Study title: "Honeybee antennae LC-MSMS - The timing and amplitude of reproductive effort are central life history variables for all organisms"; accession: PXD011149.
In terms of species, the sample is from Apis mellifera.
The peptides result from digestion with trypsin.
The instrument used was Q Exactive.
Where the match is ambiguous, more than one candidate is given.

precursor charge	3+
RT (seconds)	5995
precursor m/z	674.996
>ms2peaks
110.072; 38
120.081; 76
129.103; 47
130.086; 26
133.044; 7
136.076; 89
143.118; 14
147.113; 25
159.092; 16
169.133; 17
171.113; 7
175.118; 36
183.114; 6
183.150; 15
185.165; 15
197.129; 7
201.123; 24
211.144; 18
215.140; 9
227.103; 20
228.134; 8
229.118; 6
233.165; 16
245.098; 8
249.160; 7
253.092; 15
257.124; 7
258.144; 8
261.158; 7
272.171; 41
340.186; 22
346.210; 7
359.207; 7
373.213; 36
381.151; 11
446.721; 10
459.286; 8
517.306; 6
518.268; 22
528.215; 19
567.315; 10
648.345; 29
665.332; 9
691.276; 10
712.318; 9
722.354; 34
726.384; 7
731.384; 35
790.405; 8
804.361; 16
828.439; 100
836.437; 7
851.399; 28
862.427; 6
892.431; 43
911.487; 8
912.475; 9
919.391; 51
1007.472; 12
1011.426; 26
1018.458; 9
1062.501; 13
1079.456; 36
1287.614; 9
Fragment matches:
175.118,y1 +R
517.306,y5
648.345,y6 +M
892.431,y8 +PM(ox)
446.721,y8^2+
253.092,b2 +DH
381.151,b3 +Q
528.215,b4 +F
691.276,b5 +Y
804.361,b6 +L
919.391,b7 +D
1018.458,b8 +V
731.384,y7-CH4SO
828.439,y8-CH4SO
110.072,imm H
120.081,imm F
136.076,imm Y
Sequence: DHQFYLDVLPM(ox)MGTALR
Match probability: 95%
PTMs: oxidation on M11
Theoretical neutral mass: 2021.9703 Da
Explained intensity: 45%
Bonds covered: 11 of 16
Protein: Scavenger receptor class B member 1 (LOC409228, A0A7M7MW32)
Position in protein: 383-399
Taxon: Apis mellifera
Stretches of unproven order: D1-H2, P10-M11, G13-L16